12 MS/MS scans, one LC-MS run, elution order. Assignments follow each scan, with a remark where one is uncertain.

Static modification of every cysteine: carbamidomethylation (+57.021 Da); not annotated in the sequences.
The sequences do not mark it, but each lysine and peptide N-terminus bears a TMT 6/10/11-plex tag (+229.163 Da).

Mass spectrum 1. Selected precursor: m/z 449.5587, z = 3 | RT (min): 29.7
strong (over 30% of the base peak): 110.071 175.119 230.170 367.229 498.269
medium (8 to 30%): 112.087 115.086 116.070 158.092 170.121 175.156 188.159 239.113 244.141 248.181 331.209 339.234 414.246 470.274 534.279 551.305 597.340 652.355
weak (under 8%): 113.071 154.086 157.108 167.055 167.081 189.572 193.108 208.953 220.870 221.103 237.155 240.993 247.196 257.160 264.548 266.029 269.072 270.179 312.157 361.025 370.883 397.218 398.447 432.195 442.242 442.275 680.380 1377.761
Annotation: {"y1 +R": 175.119, "y3 +GV": 331.209, "b1 +H": 367.229, "b2 +M": 498.269, "b3 +V": 597.340, "y1-H2O": 157.108, "y1-NH3": 158.092, "y2-NH3": 257.160, "y4-H3PO4": 414.246, "y5-H3PO4": 551.305, "y6-H3PO4": 652.355, "b4-H2O": 680.380, "a1": 339.234, "a2": 470.274, "int TH-H2O": 221.103, "int TH": 239.113, "Imm-H": 110.071, "Imm-R-NH3": 112.087, "intact tag": 230.170}
Peptide: HMVTHT[Phospho]GVR [85%]
Precursor error: +1.0 ppm
Cleavages seen: 5 of 8

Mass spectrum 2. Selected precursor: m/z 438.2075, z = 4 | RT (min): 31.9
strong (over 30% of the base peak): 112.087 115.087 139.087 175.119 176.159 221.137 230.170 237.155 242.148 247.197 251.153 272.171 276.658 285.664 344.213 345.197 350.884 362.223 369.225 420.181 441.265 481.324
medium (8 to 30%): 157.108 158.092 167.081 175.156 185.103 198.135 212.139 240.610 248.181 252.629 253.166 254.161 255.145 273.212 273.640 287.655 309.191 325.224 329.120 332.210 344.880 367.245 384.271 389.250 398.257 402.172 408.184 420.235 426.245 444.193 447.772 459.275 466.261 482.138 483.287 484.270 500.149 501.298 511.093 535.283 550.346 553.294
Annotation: -
Peptide: unidentified

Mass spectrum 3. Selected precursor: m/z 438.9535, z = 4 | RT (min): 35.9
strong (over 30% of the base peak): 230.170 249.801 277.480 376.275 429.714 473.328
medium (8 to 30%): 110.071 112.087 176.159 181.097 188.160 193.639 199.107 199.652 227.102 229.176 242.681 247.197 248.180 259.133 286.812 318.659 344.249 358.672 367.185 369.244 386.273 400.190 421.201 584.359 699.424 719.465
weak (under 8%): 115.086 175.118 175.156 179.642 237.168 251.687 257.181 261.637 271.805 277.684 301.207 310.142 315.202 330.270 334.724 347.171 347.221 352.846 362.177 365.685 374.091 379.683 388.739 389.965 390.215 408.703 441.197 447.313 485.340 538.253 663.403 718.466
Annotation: -
Peptide: no reliable match

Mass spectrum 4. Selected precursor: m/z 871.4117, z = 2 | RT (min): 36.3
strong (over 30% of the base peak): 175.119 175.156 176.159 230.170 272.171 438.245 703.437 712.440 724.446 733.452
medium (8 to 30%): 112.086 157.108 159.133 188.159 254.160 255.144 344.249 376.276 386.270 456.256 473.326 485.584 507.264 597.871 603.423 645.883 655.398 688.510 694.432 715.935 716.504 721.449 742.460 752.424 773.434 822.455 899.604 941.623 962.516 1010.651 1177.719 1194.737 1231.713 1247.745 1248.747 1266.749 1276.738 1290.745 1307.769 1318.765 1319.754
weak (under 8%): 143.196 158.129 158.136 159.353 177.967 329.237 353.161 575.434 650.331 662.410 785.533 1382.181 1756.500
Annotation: -
Peptide: unidentified

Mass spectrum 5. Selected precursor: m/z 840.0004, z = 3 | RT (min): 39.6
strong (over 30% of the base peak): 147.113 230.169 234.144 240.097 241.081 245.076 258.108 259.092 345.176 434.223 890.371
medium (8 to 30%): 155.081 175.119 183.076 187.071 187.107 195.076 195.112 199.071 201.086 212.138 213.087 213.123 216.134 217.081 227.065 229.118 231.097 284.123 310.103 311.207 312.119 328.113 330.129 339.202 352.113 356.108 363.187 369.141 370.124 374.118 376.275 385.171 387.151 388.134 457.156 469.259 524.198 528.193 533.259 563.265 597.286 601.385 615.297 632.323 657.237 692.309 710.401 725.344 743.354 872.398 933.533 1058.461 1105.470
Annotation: -
Peptide: unknown

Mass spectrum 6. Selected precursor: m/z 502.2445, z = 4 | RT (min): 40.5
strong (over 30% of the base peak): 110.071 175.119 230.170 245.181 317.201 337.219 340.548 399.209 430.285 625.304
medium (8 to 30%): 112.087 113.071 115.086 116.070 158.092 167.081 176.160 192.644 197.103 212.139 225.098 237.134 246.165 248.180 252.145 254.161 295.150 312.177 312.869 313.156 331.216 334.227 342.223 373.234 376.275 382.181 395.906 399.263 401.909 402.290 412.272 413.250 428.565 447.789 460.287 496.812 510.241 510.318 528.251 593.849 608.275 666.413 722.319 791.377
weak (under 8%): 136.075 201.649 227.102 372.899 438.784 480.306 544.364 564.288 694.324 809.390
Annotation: -
Peptide: no reliable match

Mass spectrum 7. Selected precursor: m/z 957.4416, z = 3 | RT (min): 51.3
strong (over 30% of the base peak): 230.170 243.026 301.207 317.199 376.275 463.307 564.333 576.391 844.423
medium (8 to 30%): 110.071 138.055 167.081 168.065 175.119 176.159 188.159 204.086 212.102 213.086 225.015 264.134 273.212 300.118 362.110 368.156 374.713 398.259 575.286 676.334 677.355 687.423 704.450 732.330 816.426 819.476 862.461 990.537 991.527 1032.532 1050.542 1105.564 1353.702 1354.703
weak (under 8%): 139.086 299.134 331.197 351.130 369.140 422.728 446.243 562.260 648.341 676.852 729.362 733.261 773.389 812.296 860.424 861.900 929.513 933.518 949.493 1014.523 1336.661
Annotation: -
Peptide: unassigned

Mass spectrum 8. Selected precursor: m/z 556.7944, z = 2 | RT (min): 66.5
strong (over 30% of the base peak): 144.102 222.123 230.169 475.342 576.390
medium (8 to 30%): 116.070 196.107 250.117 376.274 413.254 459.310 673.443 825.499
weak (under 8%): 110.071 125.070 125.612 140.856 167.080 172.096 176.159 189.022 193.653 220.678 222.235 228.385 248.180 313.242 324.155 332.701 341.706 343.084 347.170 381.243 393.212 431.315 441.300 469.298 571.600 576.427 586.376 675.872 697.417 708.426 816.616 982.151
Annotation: -
Peptide: unidentified

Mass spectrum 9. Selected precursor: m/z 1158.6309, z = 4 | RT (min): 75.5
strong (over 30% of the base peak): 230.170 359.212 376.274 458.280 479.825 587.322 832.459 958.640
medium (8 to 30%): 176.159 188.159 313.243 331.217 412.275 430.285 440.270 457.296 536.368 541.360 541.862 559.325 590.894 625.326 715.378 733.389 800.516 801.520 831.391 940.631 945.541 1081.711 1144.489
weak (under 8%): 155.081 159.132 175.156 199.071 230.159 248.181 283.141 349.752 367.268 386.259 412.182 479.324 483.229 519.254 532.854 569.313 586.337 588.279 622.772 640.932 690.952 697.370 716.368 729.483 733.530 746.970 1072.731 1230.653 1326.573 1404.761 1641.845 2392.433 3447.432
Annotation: -
Peptide: unidentified

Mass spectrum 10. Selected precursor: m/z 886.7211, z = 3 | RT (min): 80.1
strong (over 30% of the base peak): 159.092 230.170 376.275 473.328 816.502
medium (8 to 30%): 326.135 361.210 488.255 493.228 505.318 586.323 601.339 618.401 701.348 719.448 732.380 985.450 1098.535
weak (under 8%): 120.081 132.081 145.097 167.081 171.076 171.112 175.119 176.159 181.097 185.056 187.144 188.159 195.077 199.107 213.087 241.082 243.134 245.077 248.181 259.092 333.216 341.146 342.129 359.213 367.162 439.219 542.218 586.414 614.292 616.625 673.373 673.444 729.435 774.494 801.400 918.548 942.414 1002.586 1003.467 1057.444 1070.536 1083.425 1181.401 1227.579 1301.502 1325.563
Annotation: -
Peptide: unassigned

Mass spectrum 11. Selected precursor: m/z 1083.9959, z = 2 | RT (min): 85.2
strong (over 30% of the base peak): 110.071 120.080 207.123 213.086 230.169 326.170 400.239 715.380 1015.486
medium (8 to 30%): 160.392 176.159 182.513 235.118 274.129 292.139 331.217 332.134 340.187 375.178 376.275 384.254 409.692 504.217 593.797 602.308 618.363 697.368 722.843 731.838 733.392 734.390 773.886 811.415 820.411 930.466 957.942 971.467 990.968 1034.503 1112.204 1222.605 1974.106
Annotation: -
Peptide: no peptide assigned

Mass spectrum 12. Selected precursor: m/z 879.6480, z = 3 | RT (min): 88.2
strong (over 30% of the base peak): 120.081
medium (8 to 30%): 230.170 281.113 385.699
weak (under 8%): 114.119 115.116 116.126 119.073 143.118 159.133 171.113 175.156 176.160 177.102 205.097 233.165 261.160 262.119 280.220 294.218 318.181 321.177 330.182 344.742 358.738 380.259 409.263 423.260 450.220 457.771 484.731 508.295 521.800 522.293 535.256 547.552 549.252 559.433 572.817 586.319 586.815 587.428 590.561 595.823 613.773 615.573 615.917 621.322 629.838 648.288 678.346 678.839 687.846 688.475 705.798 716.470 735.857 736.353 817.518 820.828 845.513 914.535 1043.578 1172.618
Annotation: -
Peptide: unidentified

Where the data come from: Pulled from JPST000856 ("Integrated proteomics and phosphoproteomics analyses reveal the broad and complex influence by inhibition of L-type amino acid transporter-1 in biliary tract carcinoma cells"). The sample analysed here came from Homo sapiens. Experimental condition: strain: KKU-100; material: biliary tract cancer cells; extract: IMAC phosphopeptide enrichment. Proteolysis: trypsin. Data were collected on Q Exactive.